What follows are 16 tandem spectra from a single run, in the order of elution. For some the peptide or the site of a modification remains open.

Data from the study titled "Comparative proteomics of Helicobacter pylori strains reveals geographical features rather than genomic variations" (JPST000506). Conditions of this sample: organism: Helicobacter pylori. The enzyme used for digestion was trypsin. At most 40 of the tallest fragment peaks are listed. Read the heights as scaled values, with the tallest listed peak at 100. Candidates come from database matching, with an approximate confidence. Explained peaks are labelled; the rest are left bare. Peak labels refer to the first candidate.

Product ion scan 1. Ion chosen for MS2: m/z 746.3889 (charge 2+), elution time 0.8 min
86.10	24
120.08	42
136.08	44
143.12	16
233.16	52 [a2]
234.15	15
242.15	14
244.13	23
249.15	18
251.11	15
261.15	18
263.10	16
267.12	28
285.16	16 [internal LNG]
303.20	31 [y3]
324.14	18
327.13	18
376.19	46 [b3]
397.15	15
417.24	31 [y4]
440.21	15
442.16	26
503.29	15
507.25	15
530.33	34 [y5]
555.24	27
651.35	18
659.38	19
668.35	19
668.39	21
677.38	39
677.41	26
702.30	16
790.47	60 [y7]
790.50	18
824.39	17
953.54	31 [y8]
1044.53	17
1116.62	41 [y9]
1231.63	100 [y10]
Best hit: LFDYYLFLNGVK, probability 99%
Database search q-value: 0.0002

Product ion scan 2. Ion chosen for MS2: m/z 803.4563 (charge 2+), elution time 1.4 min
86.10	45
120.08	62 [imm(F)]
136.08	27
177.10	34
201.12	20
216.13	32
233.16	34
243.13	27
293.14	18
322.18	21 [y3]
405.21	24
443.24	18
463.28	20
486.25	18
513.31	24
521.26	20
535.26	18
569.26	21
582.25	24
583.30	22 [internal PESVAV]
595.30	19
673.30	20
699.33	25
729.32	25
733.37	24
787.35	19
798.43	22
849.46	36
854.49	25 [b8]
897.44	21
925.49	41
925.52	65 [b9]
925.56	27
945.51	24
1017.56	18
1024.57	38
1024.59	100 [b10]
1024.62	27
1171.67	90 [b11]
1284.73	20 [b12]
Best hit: LLSKPESVAVFIVGF, probability 90%
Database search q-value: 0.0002

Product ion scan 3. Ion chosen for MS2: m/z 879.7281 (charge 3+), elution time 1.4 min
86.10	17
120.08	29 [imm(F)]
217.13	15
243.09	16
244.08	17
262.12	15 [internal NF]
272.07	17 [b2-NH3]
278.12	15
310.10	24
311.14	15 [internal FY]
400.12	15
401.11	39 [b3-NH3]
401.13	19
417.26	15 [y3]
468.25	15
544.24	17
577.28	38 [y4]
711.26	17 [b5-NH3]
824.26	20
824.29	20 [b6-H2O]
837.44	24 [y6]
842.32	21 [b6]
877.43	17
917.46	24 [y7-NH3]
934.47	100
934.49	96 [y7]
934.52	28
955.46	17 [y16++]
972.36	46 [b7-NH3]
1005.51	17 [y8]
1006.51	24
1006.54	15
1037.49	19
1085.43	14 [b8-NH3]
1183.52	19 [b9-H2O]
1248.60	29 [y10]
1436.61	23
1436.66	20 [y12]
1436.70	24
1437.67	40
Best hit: QC[+57.0215]EFYNFLVGMNEAPFIC[+57.0215]NRK, probability 90%
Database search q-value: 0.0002

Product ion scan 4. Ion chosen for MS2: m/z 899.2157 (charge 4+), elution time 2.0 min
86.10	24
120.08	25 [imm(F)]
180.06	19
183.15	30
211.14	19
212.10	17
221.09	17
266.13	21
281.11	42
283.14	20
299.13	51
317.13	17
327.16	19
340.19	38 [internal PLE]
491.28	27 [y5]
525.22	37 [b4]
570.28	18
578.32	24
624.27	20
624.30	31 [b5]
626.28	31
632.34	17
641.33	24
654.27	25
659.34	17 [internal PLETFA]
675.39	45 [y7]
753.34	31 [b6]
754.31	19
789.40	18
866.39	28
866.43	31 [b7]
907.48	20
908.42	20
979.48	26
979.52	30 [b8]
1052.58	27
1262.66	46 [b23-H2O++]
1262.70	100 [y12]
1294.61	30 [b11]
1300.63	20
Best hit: VC[+57.0215]HQVELISNNPNASQQSIVIPLETFALSASVK, probability 90%
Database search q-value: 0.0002

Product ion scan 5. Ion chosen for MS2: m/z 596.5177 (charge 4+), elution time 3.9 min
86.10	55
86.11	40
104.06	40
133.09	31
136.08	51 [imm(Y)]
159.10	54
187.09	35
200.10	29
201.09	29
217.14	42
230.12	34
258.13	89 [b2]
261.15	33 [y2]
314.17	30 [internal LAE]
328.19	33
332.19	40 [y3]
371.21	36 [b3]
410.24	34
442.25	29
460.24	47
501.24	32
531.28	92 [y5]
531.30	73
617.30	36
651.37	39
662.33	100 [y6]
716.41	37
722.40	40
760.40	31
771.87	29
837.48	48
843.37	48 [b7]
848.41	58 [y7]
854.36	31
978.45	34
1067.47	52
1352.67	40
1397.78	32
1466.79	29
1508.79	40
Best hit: AWIENNDYESLAEWMAQANK, probability 90%
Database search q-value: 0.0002

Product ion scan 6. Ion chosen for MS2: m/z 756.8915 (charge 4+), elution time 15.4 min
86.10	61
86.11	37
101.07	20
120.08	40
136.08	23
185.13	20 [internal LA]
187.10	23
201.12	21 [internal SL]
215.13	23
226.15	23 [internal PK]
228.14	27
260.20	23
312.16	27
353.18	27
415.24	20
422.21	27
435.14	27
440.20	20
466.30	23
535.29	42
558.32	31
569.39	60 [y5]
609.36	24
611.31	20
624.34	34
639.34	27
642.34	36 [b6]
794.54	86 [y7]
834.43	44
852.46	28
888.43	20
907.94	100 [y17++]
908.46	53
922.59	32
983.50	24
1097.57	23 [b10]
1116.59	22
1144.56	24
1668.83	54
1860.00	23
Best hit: ELQSLALDINIFGDDVDEDGAPKPIVIK, probability 90%
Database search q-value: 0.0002

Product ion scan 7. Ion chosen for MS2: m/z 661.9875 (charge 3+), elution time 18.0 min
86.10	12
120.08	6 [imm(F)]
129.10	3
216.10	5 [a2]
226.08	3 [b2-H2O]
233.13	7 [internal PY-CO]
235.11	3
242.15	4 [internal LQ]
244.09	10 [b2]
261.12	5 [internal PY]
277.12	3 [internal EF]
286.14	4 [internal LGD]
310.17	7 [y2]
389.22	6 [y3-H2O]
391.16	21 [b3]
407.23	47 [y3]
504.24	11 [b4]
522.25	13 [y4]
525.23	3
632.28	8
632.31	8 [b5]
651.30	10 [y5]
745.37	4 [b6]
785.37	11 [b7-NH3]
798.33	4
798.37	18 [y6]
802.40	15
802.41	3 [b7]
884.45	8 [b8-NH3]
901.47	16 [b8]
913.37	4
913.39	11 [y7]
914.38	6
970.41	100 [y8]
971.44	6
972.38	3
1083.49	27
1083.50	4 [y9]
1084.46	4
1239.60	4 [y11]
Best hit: NEFLQLGVLGDFEDPYK, probability 99%
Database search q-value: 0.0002

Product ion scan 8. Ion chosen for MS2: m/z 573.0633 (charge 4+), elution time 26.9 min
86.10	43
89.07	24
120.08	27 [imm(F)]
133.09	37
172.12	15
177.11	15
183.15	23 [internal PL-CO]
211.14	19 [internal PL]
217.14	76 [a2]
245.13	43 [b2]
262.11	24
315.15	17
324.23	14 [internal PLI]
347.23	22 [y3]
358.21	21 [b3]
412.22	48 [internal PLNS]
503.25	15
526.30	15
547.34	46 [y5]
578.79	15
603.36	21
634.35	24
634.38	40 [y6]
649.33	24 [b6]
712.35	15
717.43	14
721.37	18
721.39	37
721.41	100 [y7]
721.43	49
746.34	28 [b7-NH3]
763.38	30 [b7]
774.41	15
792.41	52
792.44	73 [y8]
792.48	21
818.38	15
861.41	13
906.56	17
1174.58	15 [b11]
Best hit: MILSGFNPLNSPLIASSSLSLK, probability 90%
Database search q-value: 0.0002

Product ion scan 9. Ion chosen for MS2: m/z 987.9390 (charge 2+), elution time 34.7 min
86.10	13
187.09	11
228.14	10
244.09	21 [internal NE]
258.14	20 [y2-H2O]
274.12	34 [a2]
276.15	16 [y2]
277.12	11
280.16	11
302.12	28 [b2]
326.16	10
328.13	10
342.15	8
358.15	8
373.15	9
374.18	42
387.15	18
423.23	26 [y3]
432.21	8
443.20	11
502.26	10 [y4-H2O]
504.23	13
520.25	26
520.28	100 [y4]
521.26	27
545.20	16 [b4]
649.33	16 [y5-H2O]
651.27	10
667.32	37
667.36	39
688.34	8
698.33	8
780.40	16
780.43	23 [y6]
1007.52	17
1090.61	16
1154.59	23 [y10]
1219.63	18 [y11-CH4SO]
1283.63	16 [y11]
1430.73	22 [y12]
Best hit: DWNEFEM[+15.9949]GAVLFPFEK, probability 99%
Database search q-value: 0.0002

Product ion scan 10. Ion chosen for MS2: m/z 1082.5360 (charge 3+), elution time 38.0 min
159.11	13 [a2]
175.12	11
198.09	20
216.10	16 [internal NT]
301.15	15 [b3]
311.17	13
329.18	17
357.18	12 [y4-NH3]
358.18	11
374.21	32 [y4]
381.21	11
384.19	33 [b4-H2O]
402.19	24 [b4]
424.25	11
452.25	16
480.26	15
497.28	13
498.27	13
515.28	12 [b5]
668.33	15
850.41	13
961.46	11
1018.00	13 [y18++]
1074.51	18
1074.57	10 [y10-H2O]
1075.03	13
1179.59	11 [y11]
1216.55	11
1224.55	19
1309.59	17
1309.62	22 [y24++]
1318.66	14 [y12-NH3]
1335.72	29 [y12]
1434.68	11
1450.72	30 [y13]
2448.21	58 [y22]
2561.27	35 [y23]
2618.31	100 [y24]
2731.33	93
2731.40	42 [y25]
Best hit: SVNTLLGLANDINQNLDDRSEIYIAEAGAR, probability 45% / SVNTLLGIANDINQNLDDRSEIYIAEAGAR, probability 45%

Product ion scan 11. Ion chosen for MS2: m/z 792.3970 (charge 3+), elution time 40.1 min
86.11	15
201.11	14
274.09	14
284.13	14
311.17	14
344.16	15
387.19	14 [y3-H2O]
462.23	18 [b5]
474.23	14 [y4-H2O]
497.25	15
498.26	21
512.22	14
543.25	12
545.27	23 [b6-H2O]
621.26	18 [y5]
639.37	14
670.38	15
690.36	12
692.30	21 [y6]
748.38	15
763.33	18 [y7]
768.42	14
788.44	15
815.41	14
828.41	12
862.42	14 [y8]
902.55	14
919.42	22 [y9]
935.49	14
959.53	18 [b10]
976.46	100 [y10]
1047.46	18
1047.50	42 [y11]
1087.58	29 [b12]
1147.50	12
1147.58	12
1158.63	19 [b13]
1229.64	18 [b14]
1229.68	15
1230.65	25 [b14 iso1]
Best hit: FGVSATPTVVAGAAVAGGVAAESEEK, probability 75% / FGVSATPTVVAGAAVAGGAVAESEEK, probability 15%

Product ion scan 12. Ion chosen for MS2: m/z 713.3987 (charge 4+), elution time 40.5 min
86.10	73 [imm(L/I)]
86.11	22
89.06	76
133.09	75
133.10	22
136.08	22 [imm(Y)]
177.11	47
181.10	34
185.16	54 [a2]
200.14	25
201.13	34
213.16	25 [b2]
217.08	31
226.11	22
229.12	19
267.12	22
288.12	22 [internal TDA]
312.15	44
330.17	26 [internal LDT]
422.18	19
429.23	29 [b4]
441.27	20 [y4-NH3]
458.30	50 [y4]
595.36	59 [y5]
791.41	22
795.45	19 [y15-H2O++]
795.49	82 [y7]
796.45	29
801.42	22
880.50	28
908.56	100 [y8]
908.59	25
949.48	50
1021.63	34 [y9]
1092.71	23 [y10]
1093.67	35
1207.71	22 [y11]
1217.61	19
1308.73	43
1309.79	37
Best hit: VLDTIYQNKPAVSITDALLSLHALVR, probability 90%
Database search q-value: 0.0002

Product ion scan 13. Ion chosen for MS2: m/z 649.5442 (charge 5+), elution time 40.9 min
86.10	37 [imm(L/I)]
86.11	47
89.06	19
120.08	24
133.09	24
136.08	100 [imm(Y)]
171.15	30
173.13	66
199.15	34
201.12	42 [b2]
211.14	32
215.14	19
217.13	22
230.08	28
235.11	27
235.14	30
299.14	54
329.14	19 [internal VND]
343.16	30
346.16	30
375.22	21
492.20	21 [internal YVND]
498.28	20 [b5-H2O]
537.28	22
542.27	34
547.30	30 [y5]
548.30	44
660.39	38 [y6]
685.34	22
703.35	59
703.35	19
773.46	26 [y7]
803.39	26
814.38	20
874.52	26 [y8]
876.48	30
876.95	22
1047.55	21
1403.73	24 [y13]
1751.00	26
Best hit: SLITTPIYYVNDIPHIGHAYTTLIADTLK, probability 60%

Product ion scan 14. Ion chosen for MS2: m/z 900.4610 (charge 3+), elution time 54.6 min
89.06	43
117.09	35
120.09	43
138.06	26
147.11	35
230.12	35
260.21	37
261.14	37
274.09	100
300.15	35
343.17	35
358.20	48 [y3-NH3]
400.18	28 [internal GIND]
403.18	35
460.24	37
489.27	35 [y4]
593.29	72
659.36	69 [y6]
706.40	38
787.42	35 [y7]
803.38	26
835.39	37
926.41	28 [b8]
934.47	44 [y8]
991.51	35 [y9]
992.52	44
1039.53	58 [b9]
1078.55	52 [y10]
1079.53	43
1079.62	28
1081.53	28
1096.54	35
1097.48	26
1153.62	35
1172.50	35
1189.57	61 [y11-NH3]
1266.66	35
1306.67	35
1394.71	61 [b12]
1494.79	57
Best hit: ADFLLDNHLLLEVQSGFQGINDIK, probability 90%
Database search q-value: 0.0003

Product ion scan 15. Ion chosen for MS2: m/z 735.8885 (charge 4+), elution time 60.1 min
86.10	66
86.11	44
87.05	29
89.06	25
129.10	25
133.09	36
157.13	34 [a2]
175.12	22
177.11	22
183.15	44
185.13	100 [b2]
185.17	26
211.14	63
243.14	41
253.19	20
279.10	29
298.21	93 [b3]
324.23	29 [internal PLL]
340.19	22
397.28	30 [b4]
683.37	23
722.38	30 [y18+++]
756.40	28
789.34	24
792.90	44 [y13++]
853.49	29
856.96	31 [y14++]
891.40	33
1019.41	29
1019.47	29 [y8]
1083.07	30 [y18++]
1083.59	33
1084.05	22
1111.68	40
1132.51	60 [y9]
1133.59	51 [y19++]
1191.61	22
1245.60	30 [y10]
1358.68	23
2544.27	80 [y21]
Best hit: LALVYDTPLLEKPLEIIETYRENHA, probability 90%
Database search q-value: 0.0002

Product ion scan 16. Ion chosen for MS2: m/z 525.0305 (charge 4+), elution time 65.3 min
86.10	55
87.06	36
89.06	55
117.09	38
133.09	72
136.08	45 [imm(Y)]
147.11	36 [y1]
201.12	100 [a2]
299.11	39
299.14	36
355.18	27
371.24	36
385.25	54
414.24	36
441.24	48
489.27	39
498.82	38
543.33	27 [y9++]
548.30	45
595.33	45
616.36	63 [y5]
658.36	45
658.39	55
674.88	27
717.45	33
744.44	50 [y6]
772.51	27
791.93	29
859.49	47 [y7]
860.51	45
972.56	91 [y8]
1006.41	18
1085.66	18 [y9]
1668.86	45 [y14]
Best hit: DLSLSAYDFLIDKIDQIK, probability 90%
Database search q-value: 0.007